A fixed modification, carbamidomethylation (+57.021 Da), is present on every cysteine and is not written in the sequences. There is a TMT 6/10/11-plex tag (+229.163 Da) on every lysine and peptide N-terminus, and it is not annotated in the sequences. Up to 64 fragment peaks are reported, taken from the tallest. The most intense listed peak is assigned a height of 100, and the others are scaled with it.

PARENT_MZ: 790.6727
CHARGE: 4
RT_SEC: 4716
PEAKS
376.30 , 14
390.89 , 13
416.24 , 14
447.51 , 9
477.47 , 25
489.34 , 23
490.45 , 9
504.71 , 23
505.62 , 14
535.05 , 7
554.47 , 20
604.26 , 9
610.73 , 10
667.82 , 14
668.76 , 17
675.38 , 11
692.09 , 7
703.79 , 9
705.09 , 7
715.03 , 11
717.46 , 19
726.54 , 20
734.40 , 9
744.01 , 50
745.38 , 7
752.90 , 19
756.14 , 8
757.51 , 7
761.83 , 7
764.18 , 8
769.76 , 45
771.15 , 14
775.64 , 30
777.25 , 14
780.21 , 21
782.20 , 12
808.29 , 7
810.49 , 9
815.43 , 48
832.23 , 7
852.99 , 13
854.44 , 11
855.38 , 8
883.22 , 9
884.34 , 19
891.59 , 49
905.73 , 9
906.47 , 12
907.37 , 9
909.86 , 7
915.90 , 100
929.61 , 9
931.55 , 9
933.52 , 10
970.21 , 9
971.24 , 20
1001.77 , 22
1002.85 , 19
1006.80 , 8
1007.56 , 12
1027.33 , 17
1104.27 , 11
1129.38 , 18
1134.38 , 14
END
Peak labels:
* 376.30 = y1
* 489.34 = y2
* 604.26 = y3
* 717.46 = y4
* 477.47 = y6(2+)
* 535.05 = y7(2+)
* 761.83 = y11(2+)
* 769.76 = y16(3+)
* 915.90 = y20(3+)
* 416.24 = b1
* 771.15 = b9(2+)
* 884.34 = b11(2+)
* 933.52 = b12(2+)
* 1104.27 = b15(2+)
* 810.49 = y12(2+) or b10-H2O(2+)
* 854.44 = y5 or b5
* 490.45 = y2 isotope
Possible peptides:
1) WPPEDEISKPEVPEDVDLDLK and a sodium ion in place of a proton (+21.982 Da), position not fixed by the fragments (90%)
Protein's organism: Homo sapiens
Measured neutral mass: 3158.662 Da

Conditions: Material from Homo sapiens was analysed. Sample conditions: material: cells (streptavidin-enriched proximity-labeled proteins); genotype: doxycycline-inducible AT1R-APEX overexpression; extract: biotin-streptavidin enrichment; method: TMT multiplexed labeling, Orbitrap. Digestion: trypsin. Note that fragmentation was by CID. Fragment masses are of low resolution, good to about 0.5 m/z.